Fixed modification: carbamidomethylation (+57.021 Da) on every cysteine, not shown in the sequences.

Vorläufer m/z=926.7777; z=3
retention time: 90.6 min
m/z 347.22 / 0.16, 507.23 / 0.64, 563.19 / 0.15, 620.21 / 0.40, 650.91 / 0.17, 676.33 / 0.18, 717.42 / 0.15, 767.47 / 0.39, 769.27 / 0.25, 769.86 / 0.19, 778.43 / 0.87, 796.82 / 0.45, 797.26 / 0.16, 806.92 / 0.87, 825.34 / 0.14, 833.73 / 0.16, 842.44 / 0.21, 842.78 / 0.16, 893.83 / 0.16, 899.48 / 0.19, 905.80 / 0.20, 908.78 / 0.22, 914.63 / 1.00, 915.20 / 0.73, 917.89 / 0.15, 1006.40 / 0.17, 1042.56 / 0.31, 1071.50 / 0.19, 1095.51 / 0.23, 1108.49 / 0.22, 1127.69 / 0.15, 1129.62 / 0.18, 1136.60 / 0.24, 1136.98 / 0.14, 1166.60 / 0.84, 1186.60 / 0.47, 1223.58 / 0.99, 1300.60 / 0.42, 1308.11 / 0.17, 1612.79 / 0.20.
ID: HTGPGILSM(ox)ANAGPGTNGSQFFICTVK 99%
Mods: oxidation on M9
Elemental formula: C120H188N34O38S2
Theoretical neutral mass: 2777.3265 Da
Backbone bonds with an ion: 15 of 26
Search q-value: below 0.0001
Organism: Prymnesium parvum
Neutral mass: 2777.311 Da
Ions assigned: 347.22 is y3, 507.23 is y4, 563.19 is b6, 620.21 is y5, 650.91 is y11^2+, 676.33 is b7, 767.47 is y6, 769.86 is y14-NH3^2+ or y14-H2O^2+, 778.43 is y14^2+, 796.82 is b17^2+, 806.92 is y15^2+, 825.34 is b18^2+, 842.44 is y16^2+, 899.48 is y17^2+, 914.63 is y7, 1006.40 is b21^2+, 1042.56 is y8, 1095.51 is b11, 1108.49 is y21^2+, 1127.69 is b23-H2O^2+, 1129.62 is y9, 1136.60 is b23^2+, 1166.60 is b12, 1186.60 is y10, 1223.58 is b13, 1300.60 is y11, 1308.11 is b26-NH3^2+ or b26-H2O^2+, 1612.79 is y15

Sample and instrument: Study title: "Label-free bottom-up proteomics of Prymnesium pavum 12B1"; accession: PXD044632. The sample was obtained from Prymnesium parvum. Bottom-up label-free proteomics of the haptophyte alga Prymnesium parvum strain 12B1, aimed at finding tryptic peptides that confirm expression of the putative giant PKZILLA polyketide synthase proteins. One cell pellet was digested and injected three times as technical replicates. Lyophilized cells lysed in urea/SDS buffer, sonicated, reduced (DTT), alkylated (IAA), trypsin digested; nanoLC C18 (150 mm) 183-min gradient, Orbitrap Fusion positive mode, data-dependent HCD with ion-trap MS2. The sample: strain: 12B1; material: lyophilized cell pellet; extract: tryptic peptides (urea/SDS lysate). Proteolytic enzyme: trypsin. How were the spectra acquired? On Orbitrap Fusion, using CID. Fragments were measured at unit resolution, so match them within 0.5 m/z.